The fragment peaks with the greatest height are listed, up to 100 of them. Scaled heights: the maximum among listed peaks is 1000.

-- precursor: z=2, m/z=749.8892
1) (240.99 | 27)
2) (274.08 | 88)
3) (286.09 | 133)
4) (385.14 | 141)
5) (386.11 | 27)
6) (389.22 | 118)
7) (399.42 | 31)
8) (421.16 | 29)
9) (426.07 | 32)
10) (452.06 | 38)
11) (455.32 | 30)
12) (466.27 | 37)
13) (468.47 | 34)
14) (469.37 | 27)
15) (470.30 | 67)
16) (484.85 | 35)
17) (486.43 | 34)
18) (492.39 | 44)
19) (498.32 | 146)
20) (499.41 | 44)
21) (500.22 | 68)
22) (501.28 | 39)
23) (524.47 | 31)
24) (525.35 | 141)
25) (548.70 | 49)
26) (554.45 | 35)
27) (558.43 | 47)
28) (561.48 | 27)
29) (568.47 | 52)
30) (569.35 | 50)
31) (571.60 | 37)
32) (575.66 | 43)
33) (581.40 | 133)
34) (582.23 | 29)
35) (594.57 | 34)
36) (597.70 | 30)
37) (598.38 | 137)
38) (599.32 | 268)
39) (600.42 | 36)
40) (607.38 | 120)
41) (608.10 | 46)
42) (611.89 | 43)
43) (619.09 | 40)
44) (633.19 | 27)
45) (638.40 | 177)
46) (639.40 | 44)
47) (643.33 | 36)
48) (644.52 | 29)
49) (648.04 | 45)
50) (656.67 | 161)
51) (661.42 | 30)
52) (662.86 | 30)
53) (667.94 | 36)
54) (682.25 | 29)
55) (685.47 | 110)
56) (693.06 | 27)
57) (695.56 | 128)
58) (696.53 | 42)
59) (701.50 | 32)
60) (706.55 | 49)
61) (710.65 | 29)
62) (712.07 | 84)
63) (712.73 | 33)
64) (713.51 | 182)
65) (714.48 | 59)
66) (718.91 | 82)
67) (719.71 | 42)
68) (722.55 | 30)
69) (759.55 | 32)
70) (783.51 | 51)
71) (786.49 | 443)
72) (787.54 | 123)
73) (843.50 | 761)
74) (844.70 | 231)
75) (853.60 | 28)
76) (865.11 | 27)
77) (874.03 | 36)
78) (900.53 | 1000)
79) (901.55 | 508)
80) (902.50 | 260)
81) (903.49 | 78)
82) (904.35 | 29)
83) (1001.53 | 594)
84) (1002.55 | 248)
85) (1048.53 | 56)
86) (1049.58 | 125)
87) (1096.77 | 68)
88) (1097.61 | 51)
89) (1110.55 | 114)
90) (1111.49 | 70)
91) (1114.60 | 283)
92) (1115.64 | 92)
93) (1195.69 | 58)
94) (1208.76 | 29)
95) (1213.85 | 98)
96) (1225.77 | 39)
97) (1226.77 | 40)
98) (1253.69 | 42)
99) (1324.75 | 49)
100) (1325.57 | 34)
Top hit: DAVVLTGGPNWDVR [0.99]
Modifications: none; Calculated monoisotopic mass: 1497.7576 Da; Mass error: +4.2 ppm; Matched intensity: 68%; Backbone bonds with an ion: 9 of 13; Order taken from the database: D1-V3, P9-W11
Ion assignments: y8 at 900.53 | y7 at 843.50 | y9 at 1001.53 | y8 M+1 at 901.55 | y6 at 786.49 | y10 at 1114.60 | b6 at 599.32 | y9 M+1 at 1002.55 | b8 at 713.51 | b7-18 at 638.40 | b5 at 498.32 | b4 at 385.14 | y11-18^2 at 598.38 | b6-18 at 581.40 | b3 at 286.09 | b8-18 at 695.56 | y6 M+1 at 787.54 | y11^2 at 607.38 | y3 at 389.22 | b11 at 1110.55 | a8 at 685.47 | y11 at 1213.85 | y10 M+1 at 1115.64 | y2 at 274.08 | b11 M+1 at 1111.49 | a5 at 470.30 | b8 M+1 at 714.48 | y11-18 at 1195.69 | b13 at 1324.75 | b5 M+1 at 499.41 | b7-18 M+1 at 639.40 | b8-18 M+1 at 696.53 | b12 at 1225.77 | b6 M+1 at 600.42 | b13 M+1 at 1325.57 | b6-18 M+1 at 582.23 | b4 M+1 at 386.11

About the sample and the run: Organisms in this study: Triticum aestivum and [Pennisetum] glaucum subsp. monodii. SDS/phenol protein extraction, SDS-PAGE pre-fractionation, in-gel trypsin digestion; 1 µg peptides on EASY-Spray C18 50 cm column, 90 min gradient, nESI-MS/MS on LTQ Orbitrap Elite, top-20 CID data-dependent acquisition; NSAF label-free quantification. The sample: extract: total protein, SDS-PAGE pre-fractionated, in-gel tryptic digest. The digest was prepared with trypsin. Instrument: LTQ Orbitrap Elite, CID. Expect fragment mass errors of up to 0.5 m/z.